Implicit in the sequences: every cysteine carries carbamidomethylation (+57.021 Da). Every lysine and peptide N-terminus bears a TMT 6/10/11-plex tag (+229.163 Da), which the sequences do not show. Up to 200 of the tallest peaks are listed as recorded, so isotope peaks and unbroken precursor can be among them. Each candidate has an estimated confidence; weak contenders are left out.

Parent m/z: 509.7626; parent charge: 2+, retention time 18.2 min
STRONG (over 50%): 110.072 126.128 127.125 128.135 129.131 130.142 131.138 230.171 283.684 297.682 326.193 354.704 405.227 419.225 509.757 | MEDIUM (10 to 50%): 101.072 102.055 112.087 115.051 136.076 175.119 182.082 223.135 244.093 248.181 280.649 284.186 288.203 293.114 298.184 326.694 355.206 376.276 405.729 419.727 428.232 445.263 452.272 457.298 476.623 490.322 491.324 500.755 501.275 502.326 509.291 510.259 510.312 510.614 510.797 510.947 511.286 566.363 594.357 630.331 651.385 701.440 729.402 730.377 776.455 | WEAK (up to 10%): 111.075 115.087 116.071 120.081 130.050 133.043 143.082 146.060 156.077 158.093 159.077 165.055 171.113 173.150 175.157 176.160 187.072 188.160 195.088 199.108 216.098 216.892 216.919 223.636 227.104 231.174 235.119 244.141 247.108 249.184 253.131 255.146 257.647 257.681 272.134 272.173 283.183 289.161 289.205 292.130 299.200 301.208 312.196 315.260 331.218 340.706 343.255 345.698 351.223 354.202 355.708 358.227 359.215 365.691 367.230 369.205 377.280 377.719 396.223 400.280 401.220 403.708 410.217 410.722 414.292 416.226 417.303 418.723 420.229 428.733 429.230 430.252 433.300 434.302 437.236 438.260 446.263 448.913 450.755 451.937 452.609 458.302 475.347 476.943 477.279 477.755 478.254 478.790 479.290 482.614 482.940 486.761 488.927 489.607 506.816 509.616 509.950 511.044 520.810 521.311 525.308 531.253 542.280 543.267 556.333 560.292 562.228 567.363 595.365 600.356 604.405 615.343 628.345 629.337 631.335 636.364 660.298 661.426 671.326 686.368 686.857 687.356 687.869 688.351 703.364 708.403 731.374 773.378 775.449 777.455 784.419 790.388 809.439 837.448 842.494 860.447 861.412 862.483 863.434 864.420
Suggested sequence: IGGHGGEY
Estimated probability: 95%
Chemical formula: C42[13C]4H68N11[15N]O14; Precursor error: +2.4 ppm; Intensity explained: 46%; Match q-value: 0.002; Cleavage: one end was not made by the enzyme
Interpreted peaks:
imm E: 102.055
imm H: 110.072
imm H 13C: 111.075
reporter: 126.128
reporter: 127.125
reporter: 128.135
reporter: 129.131
reporter: 130.142
reporter: 131.138
imm Y: 136.076
y1: 182.082
cleaved tag: 230.171
cleaved tag 13C: 231.174
internal GGE: 244.093
y2-H2O: 293.114
b4++: 297.682
b4++ 13C: 298.184
a1: 315.260
b5++: 326.193
b5++ 13C: 326.694
b1: 343.255
b6-H2O++: 345.698
b6++: 354.704
b6++ 13C: 355.206
b6++ 13C2: 355.708
b2: 400.280
b7-H2O++: 410.217
b7-H2O++ 13C: 410.722
b7++: 419.225
b7++ 13C: 419.727
b7++ 13C2: 420.229
b3: 457.298
b3 13C: 458.302
precursor-H2O++: 500.755
y5: 562.228
a4: 566.363
a4 13C: 567.363
b4: 594.357
b4 13C: 595.365
b5: 651.385
b6: 708.403
b7: 837.448

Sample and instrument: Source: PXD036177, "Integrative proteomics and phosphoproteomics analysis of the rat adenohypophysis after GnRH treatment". Sample organism: Rattus norvegicus. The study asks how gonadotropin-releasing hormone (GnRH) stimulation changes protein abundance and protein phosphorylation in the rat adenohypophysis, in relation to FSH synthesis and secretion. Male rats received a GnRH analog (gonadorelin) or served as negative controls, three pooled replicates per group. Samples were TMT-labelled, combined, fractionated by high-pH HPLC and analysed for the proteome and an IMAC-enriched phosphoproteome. Sample conditions: material: adenohypophysis; multiplexed conditions: negative control and GnRH (gonadorelin) treated. The sample was digested using trypsin. Setup: Q Exactive HF, HCD.